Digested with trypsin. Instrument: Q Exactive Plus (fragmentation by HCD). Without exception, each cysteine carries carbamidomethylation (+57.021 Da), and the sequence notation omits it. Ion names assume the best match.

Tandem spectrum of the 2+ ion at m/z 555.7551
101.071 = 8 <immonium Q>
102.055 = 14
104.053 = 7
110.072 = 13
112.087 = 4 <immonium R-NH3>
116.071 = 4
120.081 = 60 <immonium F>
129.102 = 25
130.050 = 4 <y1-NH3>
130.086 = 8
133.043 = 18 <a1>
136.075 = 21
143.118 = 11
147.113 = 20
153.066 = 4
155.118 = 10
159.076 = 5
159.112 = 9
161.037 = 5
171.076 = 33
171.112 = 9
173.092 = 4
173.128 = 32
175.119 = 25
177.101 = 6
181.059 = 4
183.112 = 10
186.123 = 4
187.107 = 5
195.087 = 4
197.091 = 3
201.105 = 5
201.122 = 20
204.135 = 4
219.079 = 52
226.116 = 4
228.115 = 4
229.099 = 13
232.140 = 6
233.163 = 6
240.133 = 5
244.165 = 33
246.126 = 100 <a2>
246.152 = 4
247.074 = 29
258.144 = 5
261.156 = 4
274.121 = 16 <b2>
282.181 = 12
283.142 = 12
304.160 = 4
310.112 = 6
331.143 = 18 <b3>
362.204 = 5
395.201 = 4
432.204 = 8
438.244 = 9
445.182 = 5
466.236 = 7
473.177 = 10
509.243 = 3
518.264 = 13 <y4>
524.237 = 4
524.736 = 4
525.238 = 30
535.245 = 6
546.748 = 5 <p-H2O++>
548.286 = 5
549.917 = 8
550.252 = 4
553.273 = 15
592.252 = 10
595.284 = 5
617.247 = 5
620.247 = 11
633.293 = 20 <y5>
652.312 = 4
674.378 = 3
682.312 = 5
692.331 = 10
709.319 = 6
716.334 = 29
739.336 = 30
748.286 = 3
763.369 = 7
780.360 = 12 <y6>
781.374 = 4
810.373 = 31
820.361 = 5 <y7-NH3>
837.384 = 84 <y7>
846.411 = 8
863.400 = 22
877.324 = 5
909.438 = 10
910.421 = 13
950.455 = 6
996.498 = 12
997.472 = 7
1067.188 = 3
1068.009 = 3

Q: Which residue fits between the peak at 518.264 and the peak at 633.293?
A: Delta = 115.029; match: aspartate (D) (residue mass 115.027).

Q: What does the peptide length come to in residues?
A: 9 residues long.

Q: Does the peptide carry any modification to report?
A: Modifications to report: none.

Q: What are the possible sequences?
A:
1) CLGFDNTRQ - confident

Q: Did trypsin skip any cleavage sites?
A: 1, namely after R8.

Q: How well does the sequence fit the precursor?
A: The expected m/z is 555.7535, making the error +2.9 ppm.